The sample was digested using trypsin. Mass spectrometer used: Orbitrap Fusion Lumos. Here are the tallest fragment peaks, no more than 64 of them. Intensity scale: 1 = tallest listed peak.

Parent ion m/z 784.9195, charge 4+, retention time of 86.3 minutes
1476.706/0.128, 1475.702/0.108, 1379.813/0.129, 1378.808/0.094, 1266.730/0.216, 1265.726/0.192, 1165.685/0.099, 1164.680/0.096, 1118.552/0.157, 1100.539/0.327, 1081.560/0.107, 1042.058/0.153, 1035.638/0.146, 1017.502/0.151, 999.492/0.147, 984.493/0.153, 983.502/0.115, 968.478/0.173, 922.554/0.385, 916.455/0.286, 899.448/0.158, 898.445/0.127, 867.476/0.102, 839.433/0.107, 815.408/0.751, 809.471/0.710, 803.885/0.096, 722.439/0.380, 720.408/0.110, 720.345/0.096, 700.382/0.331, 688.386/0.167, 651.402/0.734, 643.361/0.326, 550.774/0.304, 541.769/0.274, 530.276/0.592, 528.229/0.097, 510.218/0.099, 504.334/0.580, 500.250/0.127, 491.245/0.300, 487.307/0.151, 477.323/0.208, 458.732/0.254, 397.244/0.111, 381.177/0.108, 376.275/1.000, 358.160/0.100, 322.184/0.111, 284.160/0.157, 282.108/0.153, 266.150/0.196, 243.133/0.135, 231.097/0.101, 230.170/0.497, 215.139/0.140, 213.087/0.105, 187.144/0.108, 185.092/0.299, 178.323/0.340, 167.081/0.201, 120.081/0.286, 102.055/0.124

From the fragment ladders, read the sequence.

Precursor record: m/z 784.9195 | charge 4+ | neutral mass 3135.649 Da.

y series, reading in from the C-terminus, initial value water plus a proton (19.018):
y1 376.275: +357.257 = K(+229.16)
y2 504.334: +128.059 = Q
y3 651.402: +147.068 = F
y4 722.439: +71.037 = A
y5 809.471: +87.032 = S
y6 922.554: +113.083 = L/I
y7 1035.638: +113.084 = L/I
y8 1164.680: +129.042 = E
y9 1265.726: +101.046 = T
y10 1378.808: +113.082 = L/I
Spacing between the final y ion and MH+: 1757.85 = residues left unassigned

b series, N-terminal end first, starting from the mass of a proton (1.007):
b? 530.276: +529.269 = a gap that may be H + Y, or N + W, after taking off the terminal +229.16 (this step gives no order)
b? 643.361: +113.085 = L/I
b? 700.382: +57.021 = G
b? 815.408: +115.026 = D
b? 916.455: +101.047 = T
b? 1017.502: +101.047 = T
b? 1118.552: +101.050 = T
b? 1475.702: +357.150 = residues left unassigned

From b 1475.702, y 1378.808 and the neutral mass: 283.15 = residues left unassigned

From these steps alone: (529.269 Da)LGDTTT(357.150 Da)(283.15 Da)LTELLSAFQK(+229.16). Any L could be I.

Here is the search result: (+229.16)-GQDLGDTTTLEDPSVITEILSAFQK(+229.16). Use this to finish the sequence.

529.269: (+229.16)-GQD, 529.270 by calculation
357.150: LED, 357.154 by calculation
283.15: PSV, 283.153 by calculation
Total: 3135.659 Da calculated, 3135.649 Da from the precursor.

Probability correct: 99%
Fragment annotation:
- immonium E, 102.055
- immonium F, 120.081
- int PS-H2O, 167.081
- int PS, 185.092
- int TL-CO, 187.144
- int DP, 213.087
- int TL, 215.139
- intact tag, 230.170
- int TE, 231.097
- int LE, 243.133
- int PSV-H2O, 266.150
- int PSV, 284.160
- int LED, 358.160
- y1, 376.275
- int PSVI, 397.244
- y2-NH3, 487.307
- y2, 504.334
- b3, 530.276
- b4, 643.361
- y3, 651.402
- b5, 700.382
- y4, 722.439
- y5, 809.471
- b6, 815.408
- b7-H2O, 898.445
- b7, 916.455
- y6, 922.554
- b8-H2O, 999.492
- b8, 1017.502
- y7, 1035.638
- b9-H2O, 1100.539
- b9, 1118.552
- y8, 1164.680
- y8 isotope, 1165.685
- y9, 1265.726
- y9 isotope, 1266.730
- y10, 1378.808
- y10 isotope, 1379.813
- b12, 1475.702
- b12 isotope, 1476.706